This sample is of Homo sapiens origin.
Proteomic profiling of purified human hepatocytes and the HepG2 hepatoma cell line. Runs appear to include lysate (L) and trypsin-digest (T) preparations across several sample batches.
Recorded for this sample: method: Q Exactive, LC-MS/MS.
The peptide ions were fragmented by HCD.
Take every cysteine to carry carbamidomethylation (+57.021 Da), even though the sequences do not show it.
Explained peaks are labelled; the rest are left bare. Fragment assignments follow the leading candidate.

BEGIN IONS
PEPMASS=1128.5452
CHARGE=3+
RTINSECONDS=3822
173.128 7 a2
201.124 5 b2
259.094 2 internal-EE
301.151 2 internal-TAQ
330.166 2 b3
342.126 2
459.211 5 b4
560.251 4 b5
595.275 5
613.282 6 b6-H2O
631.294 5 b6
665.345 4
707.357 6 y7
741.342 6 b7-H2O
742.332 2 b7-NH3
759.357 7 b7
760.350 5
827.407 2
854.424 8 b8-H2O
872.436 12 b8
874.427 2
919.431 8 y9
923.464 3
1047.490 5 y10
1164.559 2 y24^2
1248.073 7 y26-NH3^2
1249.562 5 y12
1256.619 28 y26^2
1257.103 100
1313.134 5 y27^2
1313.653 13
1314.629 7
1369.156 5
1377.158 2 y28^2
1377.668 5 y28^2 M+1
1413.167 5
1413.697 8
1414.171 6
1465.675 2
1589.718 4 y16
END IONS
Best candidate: SLEETAQLPSAPQGSRAAPTAASDQPDSAATTEK
Reliability: good, 90%
Mods: none; Precursor mass error: +0.4 ppm; Bond coverage: 13 of 33; Protein match: Partner of Y14 and mago (PYM1, Q9BRP8); Protein positions: 117-150; Taxon: Homo sapiens; Residues the ladder does not order: S1-L2, P9-S10, A11-A18, P19-A22, S23-D24, P26-D27, S28-K34